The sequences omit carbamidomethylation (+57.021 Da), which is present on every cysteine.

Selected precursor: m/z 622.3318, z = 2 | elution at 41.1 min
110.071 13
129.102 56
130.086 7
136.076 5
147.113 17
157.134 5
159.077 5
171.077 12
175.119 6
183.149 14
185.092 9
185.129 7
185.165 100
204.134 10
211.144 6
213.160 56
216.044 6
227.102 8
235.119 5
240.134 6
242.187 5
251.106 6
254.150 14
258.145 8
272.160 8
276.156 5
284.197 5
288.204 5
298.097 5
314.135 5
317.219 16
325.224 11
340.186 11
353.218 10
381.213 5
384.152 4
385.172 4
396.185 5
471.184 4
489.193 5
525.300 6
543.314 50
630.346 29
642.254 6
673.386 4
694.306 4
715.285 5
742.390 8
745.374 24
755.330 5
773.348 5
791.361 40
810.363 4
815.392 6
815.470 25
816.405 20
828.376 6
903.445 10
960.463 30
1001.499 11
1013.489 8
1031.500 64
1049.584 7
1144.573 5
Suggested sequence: VLAGSADSPELGK
Assignment confidence: secure
Next best: none
PTMs: none | Formula: C53H90N14O20 | Protein: Synemin (SYNM, O15061) | Organism: Homo sapiens
Assignments: 129.102 = y1-H2O+ | 130.086 = y1-NH3+ | 147.113 = y1+ | 157.134 = int(LA-CO) | 159.077 = int(SA) | 185.092 = int(SP) | 185.129 = int(LA) | 185.165 = a2+ | 204.134 = y2+ | 213.160 = b2+ | 227.102 = int(PE) | 284.197 = b3+ | 314.135 = int(SPE) | 317.219 = y3+ | 340.186 = int(PEL) | 525.300 = y5-H2O+ | 543.314 = y5+ | 630.346 = y6+ | 745.374 = y7+ | 816.405 = y8+ | 903.445 = y9+ | 960.463 = y10+ | 1013.489 = y11-H2O+ | 1031.500 = y11+

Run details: Sample species: Homo sapiens. Sample conditions: clinical group: histologically normal; time: adult; material: gallbladder; extract: basic reversed-phase peptide fractionation; method: basic reversed-phase fractionation, LTQ Orbitrap Elite; fraction: 02. Fragmentation = HCD.